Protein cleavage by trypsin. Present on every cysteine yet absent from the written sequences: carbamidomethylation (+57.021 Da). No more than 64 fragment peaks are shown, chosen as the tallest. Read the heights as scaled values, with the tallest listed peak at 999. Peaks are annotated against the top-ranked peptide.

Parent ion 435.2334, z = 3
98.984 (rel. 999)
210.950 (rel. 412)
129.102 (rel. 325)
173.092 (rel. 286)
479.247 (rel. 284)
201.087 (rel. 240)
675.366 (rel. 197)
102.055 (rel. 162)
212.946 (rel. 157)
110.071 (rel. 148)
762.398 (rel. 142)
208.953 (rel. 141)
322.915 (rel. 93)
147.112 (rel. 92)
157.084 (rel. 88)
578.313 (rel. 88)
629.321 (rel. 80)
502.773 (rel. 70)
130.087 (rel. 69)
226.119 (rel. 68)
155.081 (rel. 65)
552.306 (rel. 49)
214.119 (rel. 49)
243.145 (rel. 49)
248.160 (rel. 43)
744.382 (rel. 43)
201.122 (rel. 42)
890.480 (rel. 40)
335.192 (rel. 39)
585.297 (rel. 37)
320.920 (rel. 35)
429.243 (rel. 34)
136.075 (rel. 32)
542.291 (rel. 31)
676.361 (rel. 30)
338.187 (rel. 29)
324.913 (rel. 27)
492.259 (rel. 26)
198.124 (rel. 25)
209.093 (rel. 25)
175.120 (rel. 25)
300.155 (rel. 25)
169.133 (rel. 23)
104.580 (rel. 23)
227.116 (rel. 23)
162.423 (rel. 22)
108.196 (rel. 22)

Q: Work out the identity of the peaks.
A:
ion	m/z
y1 +K	147.112
y2 +T	248.160
y3 +S	335.192
y5 +GS	479.247
y6 +V	578.313
y7 +P	675.366
y7²⁺	338.187
y8 +S	762.398
y10²⁺ +NK	502.773
y11²⁺ +V	552.306
b2 +AE	201.087
b3 +V	300.155
b5 +NK	542.291
b6 +S	629.321
y1-H2O	129.102
y1-NH3	130.087
y8-H2O	744.382
a2	173.092
VNKS internal	429.243
imm. E	102.055

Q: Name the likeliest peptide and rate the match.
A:
* AEVNKSPVGSSTK [high]

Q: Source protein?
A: Probable phosphoinositide phosphatase SAC9 (SAC9, Q7XZU0), residues 1086 to 1098 (other genes whose proteins hold it: 4).

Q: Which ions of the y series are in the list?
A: y1, y2, y3, y5, y6, y7, y8, y10 and y11.

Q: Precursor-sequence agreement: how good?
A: Calculation gives m/z 435.2333, hence an error of +0.3 ppm.